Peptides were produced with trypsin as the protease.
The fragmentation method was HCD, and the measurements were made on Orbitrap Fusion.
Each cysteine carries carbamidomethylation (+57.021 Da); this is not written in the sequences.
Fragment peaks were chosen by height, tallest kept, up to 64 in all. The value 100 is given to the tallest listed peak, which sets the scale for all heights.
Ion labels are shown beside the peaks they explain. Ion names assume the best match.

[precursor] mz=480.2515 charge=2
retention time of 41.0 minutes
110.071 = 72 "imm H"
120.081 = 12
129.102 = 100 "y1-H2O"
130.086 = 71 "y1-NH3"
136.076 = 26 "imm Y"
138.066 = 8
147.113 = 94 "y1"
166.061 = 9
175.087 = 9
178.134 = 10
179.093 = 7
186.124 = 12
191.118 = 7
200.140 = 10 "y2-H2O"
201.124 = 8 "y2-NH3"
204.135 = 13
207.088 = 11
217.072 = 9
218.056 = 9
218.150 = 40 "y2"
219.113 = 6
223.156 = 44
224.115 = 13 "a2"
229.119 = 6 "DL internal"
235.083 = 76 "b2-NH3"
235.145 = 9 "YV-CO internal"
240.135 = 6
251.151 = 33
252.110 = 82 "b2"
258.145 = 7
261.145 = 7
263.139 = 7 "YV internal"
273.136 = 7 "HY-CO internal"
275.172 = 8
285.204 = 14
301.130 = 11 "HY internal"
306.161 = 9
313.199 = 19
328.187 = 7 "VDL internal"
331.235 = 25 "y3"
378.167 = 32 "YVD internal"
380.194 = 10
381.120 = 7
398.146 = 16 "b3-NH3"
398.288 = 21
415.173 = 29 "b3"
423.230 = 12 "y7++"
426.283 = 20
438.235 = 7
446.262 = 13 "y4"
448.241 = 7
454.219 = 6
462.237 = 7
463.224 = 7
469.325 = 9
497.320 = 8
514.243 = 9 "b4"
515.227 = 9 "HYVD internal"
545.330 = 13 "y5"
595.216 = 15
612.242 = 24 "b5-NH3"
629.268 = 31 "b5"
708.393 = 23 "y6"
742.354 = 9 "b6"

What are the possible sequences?
NHYVDLAK (confidence 0.99)
Probably co-isolated: RGVIASSAGNHAQGVAYGAK, charge 4, m/z 479.26; its peaks: 275.17 is y3; 313.20 is b3; 426.28 is b4; 438.24 is y4; 497.32 is b5